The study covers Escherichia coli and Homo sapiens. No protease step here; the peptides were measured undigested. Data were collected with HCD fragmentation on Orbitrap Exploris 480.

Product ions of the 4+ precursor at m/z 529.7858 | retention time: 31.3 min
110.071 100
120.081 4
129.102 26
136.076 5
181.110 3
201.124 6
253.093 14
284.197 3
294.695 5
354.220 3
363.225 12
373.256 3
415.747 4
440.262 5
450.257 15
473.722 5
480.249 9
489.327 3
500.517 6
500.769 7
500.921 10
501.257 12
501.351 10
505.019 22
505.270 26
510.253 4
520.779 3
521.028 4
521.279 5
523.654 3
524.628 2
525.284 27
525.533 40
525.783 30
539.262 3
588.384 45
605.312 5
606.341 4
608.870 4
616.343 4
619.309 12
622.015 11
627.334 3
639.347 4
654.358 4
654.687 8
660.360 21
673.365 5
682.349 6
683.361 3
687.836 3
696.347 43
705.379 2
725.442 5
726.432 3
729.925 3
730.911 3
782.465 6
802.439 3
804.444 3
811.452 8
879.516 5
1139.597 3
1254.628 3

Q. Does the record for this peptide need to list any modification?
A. No reportable modification.

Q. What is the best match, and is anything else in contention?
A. {"HDNKYIRYFPGHSKRVV": 0.99}

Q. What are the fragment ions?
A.
373.256 y(3)
501.351 y(4)
588.384 y(5)
294.695 y(5)(2+)
725.442 y(6)
363.225 y(6)(2+)
782.465 y(7)
879.516 y(8)
440.262 y(8)(2+)
729.925 y(12)(2+)
811.452 y(13)(2+)
622.015 y(15)(3+)
660.360 y(16)(3+)
253.093 b(2)
619.309 b(9)(2+)
696.347 b(11)(2+)
510.253 b(12)(3+)
539.262 b(13)(3+)
354.220 y(6)-18(2+)
802.439 y(13)-18(2+)
687.836 b(11)-17(2+)
525.284 prec-18(4+)
525.533 prec-17(4+)
110.071 Imm-H
120.081 Imm-F
136.076 Imm-Y
525.783 prec-17(4+) isotope

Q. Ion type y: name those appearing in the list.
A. y3, y4, y5, y6, y7, y8, y12, y13, y15 and y16.

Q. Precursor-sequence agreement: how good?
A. The computed m/z is 529.7854; the error is therefore +0.7 ppm.